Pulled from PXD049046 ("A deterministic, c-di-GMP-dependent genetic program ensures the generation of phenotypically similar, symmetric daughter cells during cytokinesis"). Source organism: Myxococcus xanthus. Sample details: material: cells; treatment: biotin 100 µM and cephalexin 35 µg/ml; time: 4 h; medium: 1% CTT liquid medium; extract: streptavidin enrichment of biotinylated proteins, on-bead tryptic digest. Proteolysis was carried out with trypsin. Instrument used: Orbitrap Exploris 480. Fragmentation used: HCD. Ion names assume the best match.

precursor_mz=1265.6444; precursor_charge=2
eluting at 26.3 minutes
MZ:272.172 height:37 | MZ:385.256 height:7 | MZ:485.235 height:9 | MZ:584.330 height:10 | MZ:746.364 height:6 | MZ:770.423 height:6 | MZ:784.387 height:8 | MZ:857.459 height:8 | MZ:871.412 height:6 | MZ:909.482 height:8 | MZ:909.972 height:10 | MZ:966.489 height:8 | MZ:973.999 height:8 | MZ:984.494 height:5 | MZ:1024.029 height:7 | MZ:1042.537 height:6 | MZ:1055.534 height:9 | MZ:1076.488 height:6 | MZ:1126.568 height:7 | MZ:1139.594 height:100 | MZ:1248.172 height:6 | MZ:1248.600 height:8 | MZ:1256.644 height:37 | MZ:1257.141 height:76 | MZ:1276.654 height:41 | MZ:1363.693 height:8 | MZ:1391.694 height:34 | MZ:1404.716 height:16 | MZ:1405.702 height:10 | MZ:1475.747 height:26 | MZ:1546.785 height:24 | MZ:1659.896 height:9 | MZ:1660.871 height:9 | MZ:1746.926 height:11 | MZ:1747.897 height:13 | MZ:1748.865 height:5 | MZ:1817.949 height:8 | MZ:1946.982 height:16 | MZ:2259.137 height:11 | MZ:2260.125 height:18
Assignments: 272.172 (y2+), 385.256 (y3+), 770.423 (y7+), 857.459 (y8+), 1042.537 (y10+), 1139.594 (y11+), 1276.654 (y12+), 1404.716 (y13+), 1475.747 (y14+), 1546.785 (y15+), 1659.896 (y16+), 1746.926 (y17+), 1817.949 (y18+), 909.482 (y18++), 1946.982 (y19+), 973.999 (y19++), 485.235 (b4+), 784.387 (b7+), 871.412 (b8+), 984.494 (b9+), 1055.534 (b10+), 1126.568 (b11+), 1391.694 (b13+), 2259.137 (b22+), 966.489 (b9-H2O+), 1363.693 (a13+), 1256.644 (p-H2O++), 1257.141 (p-NH3++), 2260.125 (b22+ isotope)
Rank 1: ENLQVEASLAAQHPGQSWGAAIPR (confident)
Mods: none
Formula: C110H172N34O35
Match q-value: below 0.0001
Source protein: Phosphomethylpyrimidine synthase (thiC, Q1D4L3)
Location: 165-188
Organism: Myxococcus xanthus
Order taken from the database: E1-Q4, G15-Q16, W18-A21, P23-R24